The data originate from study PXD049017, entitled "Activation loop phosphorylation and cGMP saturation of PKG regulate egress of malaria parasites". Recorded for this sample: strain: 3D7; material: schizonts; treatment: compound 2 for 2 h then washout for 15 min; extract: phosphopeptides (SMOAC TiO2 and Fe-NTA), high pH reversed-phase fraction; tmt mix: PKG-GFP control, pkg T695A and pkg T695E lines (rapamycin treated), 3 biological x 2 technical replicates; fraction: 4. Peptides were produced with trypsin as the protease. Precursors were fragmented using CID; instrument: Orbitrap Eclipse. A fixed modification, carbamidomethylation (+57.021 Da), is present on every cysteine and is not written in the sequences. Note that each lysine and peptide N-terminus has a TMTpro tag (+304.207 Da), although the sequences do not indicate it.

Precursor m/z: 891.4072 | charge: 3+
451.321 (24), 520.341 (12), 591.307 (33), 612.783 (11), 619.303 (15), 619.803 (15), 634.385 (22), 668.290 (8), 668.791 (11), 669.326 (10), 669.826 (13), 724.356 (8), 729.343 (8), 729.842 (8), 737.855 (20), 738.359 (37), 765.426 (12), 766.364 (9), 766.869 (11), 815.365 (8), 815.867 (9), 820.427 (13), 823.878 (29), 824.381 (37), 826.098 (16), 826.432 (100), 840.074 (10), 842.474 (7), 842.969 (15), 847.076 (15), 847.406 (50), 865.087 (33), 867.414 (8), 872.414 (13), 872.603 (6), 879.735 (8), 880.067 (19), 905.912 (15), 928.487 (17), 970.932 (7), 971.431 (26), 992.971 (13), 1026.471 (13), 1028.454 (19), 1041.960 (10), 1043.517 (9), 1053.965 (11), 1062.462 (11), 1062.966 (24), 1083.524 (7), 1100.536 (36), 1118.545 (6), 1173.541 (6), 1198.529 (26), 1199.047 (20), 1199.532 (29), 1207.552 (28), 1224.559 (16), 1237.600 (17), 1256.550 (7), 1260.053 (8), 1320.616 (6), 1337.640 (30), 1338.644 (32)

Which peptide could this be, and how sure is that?
GNDFNSGNNIHGDYMNS[+79.9663]K, high, 99%

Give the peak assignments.
y1 = 451.321, y2-H3PO4 = 520.341, b3 = 591.307, y8-H3PO4++ = 619.303, y8-H3PO4++ isotope = 619.803, y3-H3PO4 = 634.385, y8++ = 668.290, y8++ isotope = 668.791, b11-NH3++ = 729.343, b11-NH3++ isotope = 729.842, b11++ = 737.855, y4-H3PO4 = 765.426, b12++ = 766.364, b12++ isotope = 766.869, b13-NH3++ = 815.365, b13-NH3++ isotope = 815.867, b13++ = 823.878, b13++ isotope = 824.381, y5-H3PO4 = 928.487, b15++ = 970.932, y5 = 1026.471, y6-H3PO4 = 1043.517, b17-H3PO4++ = 1062.462, b17-H3PO4++ isotope = 1062.966, y7-H3PO4 = 1100.536, b9 = 1224.559, y8-H3PO4 = 1237.600, b10-NH3 = 1320.616, b10 = 1337.640, b10 isotope = 1338.644

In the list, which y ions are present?
y1, y5 and y8.

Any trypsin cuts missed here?
Missed sites: 0.

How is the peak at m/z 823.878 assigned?
The ion b13++ accounts for m/z 823.878: the first 13 residues (GNDFNSGNNIHGD), charge 2+.

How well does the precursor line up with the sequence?
Computed m/z 891.4067, giving +0.5 ppm error.